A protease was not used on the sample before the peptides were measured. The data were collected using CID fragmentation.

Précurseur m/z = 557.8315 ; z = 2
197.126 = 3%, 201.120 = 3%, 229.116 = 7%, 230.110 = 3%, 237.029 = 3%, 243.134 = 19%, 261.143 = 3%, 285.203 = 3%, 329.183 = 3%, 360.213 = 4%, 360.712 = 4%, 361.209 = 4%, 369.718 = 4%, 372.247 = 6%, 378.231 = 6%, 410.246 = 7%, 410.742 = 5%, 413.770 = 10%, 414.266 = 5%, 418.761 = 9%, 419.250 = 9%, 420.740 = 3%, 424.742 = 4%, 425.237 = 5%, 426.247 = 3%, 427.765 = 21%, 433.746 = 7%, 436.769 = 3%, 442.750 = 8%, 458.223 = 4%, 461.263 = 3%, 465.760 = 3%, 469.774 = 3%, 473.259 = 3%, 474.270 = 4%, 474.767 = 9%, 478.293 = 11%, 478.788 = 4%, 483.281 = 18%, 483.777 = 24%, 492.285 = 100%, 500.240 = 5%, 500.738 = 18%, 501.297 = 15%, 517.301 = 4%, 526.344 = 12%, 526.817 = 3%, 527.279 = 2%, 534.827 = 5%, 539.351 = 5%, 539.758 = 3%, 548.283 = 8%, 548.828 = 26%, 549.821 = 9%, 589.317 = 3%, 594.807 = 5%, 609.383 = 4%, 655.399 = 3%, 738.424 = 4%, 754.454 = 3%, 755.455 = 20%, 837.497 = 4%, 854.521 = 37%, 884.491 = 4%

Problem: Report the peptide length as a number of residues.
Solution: Length: 9 residues.

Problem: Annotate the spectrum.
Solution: 492.285 is b(8)(2+) | 854.521 is b(7) | 548.828 is p-H2O(2+) | 483.777 is b(8)-NH3(2+) | 427.765 is b(7)(2+) | 755.455 is b(6) | 243.134 is y(2)-H2O | 483.281 is b(8)-H2O(2+) | 526.344 is b(4) | 419.250 is b(7)-NH3(2+) | 418.761 is b(7)-H2O(2+) | 229.116 is internal-VE | 378.231 is b(6)(2+) | 837.497 is b(7)-NH3 | 738.424 is b(6)-NH3 | 609.383 is b(5)-H2O | 369.718 is b(6)-NH3(2+) | 360.213 is y(3) | 458.223 is internal-TQVE | 589.317 is y(5) | 285.203 is b(2) | 261.143 is y(2) | 329.183 is internal-TQV

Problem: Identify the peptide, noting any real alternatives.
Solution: KRLQTQVEL
Probability: 99%
Next best: n/a